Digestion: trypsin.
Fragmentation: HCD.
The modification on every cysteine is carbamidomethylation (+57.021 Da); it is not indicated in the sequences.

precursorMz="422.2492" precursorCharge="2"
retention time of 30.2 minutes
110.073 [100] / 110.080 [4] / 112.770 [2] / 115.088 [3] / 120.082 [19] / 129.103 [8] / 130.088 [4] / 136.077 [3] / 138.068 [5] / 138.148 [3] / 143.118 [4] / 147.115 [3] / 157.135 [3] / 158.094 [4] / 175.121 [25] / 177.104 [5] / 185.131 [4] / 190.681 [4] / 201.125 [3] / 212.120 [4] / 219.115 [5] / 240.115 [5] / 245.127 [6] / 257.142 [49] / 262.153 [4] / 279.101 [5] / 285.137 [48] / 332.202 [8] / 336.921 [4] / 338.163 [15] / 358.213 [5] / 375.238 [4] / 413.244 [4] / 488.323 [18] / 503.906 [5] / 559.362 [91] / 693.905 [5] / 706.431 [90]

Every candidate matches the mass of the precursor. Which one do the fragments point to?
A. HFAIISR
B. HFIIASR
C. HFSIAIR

Answer: A, HFAIISR. A count of matched b and y ions gives 7 for A, 5 for B and 4 for C.

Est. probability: 0.99
Peaks accounted for:
110.073,H immonium
120.082,F immonium
157.135,int(AI-CO)
158.094,y(1)-NH3
175.121,y(1)
185.131,int(AI)
201.125,int(IS)
219.115,int(FA)
245.127,y(2)-NH3
257.142,a(2)
262.153,y(2)
285.137,b(2)
332.202,int(FAI)
338.163,b(3)-H2O
358.213,y(3)-NH3
375.238,y(3)
413.244,parent-H2O^2
488.323,y(4)
559.362,y(5)
706.431,y(6)